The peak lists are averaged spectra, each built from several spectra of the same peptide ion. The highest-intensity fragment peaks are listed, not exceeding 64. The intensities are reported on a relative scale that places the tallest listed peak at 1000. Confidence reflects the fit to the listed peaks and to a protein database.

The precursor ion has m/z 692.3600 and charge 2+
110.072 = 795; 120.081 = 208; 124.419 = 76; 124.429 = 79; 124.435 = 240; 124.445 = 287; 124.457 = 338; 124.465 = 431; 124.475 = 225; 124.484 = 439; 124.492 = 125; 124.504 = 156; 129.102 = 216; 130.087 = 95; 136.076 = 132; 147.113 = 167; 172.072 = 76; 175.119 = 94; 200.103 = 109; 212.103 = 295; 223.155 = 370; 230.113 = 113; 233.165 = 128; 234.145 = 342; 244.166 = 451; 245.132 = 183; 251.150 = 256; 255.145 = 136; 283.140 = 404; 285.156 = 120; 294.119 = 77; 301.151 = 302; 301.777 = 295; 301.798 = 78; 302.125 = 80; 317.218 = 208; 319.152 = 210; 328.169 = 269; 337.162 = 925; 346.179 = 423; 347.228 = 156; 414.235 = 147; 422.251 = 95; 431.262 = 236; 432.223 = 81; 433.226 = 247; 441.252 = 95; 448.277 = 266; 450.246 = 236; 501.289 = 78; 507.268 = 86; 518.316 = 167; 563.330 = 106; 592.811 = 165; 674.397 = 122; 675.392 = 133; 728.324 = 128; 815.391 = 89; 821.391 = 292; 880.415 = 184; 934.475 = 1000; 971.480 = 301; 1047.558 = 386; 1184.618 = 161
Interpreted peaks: 110.072 is immonium H, 120.081 is immonium F, 175.119 is y1, 200.103 is b2, 319.152 is b3-18, 337.162 is b3, 422.251 is a4, 450.246 is b4, 507.268 is y4, 563.330 is b5, 592.811 is y10^2, 821.391 is y7, 934.475 is y8, 1047.558 is y9, 1184.618 is y10
Peptide candidates:
1) AQHILQGEQGFR [near certain]
Mods: none; Elemental formula: C60H94N20O18; Calculated monoisotopic mass: 1382.7055 Da; Cleavages seen: 6 of 11; Species: Escherichia coli; Stretches of unproven order: A1-Q2, Q6-E8, Q9-F11

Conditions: Species: Escherichia coli. Frag. method: HCD.